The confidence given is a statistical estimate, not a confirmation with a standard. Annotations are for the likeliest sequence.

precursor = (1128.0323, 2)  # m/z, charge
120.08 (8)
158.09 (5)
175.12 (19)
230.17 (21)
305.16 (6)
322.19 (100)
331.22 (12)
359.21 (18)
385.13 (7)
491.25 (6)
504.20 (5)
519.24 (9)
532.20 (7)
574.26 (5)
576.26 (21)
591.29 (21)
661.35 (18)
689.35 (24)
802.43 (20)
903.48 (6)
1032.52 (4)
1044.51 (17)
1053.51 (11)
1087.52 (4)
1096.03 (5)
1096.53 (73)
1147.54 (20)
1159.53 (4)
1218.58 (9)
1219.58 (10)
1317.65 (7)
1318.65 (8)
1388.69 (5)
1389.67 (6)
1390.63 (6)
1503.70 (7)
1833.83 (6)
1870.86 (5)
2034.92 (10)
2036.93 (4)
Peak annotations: 175.12: y1, 322.19: y2, 591.29: y5, 359.21: b1, 519.24: b2, 576.26: b3, 689.35: b4, 802.43: b5, 903.48: b6, 1032.52: b7, 1147.54: b8, 1218.58: b9, 1317.65: b10, 1388.69: b11, 158.09: y1-NH3, 305.16: y2-NH3, 574.26: y5-NH3, 1044.51: y10-CH4SO, 1159.53: y11-CH4SO, 331.22: a1, 491.25: a2, 661.35: a4, 1096.03: precursor-CH4SO++, 120.08: imm. F, 230.17: cleaved tag, 1219.58: b9 isotope, 1318.65: b10 isotope
What it could be:
* (tmt)-EC(cam)GILTEDAVAM(ox)EGPDFR, probability 99%
Mods: a TMT 6/10/11-plex tag on the N-terminus, carbamidomethylation on C2 and oxidation on M12; Chemical formula: C92[13C]4H152N23[15N]O34S2; Monoisotopic mass: 2254.0449 Da; Mass error: +2.3 ppm; Cleavages seen: 14 of 17; Protein: Calcium-transporting ATPase (CHLRE_12g505350v5, A0A2K3D2Z5); Protein positions: 619-636; Species: Chlamydomonas reinhardtii; Neutral mass: 2254.050 Da

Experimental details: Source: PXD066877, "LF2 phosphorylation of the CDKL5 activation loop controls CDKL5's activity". The sample was sourced from Chlamydomonas reinhardtii. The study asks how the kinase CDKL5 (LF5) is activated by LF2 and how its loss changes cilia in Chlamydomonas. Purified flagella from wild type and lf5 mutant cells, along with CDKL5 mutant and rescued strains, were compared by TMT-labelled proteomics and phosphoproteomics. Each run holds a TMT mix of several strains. Experimental condition: method: TMT 6-plex, Q Exactive Plus. Protein cleavage by trypsin. Ions fragmented via HCD.